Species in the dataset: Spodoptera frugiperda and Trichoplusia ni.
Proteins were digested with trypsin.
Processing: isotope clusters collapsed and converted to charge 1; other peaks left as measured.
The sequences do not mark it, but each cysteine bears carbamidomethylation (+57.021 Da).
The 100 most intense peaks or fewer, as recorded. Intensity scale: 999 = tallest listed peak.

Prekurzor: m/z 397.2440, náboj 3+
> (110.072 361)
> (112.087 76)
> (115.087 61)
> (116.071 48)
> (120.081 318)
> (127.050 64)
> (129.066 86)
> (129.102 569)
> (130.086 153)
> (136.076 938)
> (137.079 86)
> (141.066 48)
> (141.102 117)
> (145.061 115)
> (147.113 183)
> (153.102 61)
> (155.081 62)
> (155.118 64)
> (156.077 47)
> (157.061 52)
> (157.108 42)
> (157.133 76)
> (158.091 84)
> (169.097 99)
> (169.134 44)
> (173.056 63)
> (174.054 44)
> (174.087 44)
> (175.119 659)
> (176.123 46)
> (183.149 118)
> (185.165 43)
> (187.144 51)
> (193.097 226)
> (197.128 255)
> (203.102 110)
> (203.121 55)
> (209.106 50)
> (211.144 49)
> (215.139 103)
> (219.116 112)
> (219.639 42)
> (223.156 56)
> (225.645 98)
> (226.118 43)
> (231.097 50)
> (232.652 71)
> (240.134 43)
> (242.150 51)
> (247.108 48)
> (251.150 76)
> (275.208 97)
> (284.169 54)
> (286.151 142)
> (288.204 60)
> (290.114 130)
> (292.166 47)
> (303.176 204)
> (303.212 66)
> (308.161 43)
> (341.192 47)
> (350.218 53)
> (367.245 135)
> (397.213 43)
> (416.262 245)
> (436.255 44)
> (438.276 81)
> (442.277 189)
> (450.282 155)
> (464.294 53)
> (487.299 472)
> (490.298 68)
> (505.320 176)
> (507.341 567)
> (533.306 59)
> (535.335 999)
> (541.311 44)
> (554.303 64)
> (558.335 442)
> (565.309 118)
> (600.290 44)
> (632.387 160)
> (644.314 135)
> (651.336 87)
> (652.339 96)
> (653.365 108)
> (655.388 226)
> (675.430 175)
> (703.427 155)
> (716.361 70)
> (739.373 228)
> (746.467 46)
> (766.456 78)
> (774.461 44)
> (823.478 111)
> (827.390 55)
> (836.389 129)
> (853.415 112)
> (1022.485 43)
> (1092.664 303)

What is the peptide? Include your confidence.
PLRPAPAALQR
Assignment confidence: 99%

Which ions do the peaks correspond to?
112.087: Imm-R-NH3
157.108: y1-H2O
158.091: y1-NH3
175.119: y1
176.123: y1 isotope
183.149: a2
211.144: b2
232.652: b4^2
240.134: internal APA
286.151: y2-NH3
303.176: y2
350.218: b3-NH3
367.245: b3
416.262: y3
464.294: b4
487.299: y4
490.298: y9^2
507.341: a5
535.335: b5
541.311: y5-NH3
558.335: y5
632.387: b6
655.388: y6
675.430: a7
703.427: b7
746.467: a8
774.461: b8
823.478: y8
1092.664: y10